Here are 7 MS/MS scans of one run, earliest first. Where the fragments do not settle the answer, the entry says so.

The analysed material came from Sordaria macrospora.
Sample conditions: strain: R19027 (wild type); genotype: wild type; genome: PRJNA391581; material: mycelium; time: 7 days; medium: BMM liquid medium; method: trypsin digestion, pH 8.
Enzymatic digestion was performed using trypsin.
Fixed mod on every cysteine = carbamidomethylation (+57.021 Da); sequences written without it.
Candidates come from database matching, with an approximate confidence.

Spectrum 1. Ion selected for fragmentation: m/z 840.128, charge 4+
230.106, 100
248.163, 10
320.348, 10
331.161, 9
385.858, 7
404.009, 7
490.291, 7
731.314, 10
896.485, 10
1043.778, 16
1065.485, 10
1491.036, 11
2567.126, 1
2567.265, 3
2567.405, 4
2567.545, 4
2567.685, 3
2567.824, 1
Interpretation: not identified

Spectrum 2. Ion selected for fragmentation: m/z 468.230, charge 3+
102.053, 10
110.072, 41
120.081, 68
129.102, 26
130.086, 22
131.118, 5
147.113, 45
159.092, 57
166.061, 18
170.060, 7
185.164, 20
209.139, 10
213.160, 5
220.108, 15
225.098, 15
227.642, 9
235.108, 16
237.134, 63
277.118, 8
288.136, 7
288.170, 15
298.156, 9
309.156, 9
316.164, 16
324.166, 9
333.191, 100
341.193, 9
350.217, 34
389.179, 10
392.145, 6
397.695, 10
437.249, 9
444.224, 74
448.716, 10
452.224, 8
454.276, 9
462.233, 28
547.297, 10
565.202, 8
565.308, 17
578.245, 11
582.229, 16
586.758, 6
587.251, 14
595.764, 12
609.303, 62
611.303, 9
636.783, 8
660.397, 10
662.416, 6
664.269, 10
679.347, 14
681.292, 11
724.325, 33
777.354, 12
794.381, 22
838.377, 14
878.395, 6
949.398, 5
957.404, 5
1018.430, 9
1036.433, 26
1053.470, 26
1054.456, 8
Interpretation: no peptide assigned

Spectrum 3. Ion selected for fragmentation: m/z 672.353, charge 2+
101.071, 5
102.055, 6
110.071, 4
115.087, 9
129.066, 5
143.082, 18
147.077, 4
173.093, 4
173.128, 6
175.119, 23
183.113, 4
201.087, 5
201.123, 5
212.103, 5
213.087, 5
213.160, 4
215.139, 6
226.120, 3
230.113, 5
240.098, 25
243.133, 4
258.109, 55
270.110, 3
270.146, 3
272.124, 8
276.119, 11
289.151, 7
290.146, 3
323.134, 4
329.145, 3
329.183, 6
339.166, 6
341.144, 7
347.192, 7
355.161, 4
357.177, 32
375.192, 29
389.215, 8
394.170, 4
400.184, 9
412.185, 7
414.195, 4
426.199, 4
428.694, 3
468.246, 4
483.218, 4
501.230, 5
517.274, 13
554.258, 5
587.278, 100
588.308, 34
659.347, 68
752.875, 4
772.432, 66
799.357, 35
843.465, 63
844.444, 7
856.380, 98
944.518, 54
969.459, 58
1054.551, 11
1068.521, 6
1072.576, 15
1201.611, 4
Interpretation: no peptide assigned
Part of the spectrum fits: SSTVIGPDPDAER, 2+, precursor 672.32. Ions: 175.119: y1, 276.119: b3, 587.278: y5, 799.357: y7, 856.380: y8, 969.459: b10

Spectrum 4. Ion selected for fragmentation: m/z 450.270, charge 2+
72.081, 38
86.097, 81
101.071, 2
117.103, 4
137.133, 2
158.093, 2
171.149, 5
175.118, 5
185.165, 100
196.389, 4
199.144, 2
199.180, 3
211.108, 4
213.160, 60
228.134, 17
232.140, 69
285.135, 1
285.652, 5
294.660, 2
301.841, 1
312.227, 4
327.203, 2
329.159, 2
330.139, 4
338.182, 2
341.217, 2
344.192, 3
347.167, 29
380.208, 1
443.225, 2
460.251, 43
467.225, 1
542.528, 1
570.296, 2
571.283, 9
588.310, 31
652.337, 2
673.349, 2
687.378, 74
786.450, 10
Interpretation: LVVDIGQR
Assignment confidence: 55%
Fragment matches: 175.118: y1, 588.310: y5, 294.660: y5²⁺, 687.378: y6, 344.192: y6²⁺, 786.450: y7, 213.160: b2, 312.227: b3, 158.093: y1-NH3, 570.296: y5-H2O, 571.283: y5-NH3, 285.652: y5-H2O²⁺, 185.165: a2, 171.149: internal VV-CO, 199.144: internal VV, 72.081: imm. V, 86.097: imm. L/I, 101.071: imm. Q

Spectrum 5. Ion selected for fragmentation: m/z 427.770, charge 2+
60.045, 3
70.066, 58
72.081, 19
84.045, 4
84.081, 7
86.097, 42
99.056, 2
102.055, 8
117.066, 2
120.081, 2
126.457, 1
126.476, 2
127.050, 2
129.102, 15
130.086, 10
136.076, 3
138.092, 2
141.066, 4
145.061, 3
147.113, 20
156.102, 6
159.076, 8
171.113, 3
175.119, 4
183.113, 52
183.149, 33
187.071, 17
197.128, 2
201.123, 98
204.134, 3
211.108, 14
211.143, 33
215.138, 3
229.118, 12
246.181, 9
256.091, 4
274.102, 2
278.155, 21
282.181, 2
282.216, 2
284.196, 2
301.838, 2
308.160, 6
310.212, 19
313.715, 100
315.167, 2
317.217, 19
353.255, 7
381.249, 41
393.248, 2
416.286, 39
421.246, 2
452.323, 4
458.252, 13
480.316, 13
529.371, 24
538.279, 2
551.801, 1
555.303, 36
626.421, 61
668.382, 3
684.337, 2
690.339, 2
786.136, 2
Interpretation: EVPLVAVK
Assignment confidence: 98%
Theoretical neutral mass: 853.5273 Da
Intensity explained: 76%
Order not fixed by the main ion series: E1-V2
Fragment matches: 147.113: y1, 246.181: y2, 317.217: y3, 416.286: y4, 529.371: y5, 626.421: y6, 313.715: y6²⁺, 229.118: b2, 129.102: y1-H2O, 130.086: y1-NH3, 211.108: b2-H2O, 308.160: b3-H2O, 421.246: b4-H2O, 102.055: a1, 201.123: a2, 171.113: internal VA, 183.149: internal PL-CO, 197.128: internal VP, 211.143: internal PL, 284.196: internal LVA, 310.212: internal VPL, 381.249: internal PLVA, 480.316: internal PLVAV, 70.066: imm. P, 72.081: imm. V, 84.045: imm. E-H2O, 84.081: imm. K-NH3, 86.097: imm. L/I

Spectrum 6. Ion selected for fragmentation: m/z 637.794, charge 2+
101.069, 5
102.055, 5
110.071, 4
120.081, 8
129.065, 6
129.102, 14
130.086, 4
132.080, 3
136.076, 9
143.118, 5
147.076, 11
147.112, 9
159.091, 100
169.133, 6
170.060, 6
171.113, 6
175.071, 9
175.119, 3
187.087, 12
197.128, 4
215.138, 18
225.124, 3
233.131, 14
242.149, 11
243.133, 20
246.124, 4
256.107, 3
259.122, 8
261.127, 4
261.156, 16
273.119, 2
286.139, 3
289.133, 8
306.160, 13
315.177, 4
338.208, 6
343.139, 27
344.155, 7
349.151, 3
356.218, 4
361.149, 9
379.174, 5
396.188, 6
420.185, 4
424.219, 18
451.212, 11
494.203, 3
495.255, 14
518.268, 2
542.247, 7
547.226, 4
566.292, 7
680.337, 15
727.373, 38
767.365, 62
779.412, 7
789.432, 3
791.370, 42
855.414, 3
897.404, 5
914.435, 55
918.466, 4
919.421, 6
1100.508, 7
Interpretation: unidentified

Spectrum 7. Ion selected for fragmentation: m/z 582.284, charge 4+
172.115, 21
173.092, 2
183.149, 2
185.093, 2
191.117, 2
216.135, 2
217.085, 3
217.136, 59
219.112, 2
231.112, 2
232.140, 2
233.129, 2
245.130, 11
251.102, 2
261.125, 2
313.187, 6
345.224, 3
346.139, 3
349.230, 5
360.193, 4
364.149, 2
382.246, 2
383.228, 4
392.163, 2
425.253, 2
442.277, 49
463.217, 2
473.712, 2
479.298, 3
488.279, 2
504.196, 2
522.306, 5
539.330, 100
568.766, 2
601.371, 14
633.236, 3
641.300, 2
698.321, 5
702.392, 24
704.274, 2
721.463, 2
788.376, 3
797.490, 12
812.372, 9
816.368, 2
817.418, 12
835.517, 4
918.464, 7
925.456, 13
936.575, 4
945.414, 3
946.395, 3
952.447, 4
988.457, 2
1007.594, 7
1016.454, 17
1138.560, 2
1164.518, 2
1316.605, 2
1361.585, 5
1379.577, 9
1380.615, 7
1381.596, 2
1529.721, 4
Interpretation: unknown
Part of the spectrum fits: MIPSKPM(ox)CVEAFTDYPPLGR, 4+, precursor 582.03. Ions: 232.140: y2, 245.130: b2, 345.224: y3, 442.277: y4, 539.330: y5, 702.392: y6, 817.418: y7, 918.464: y8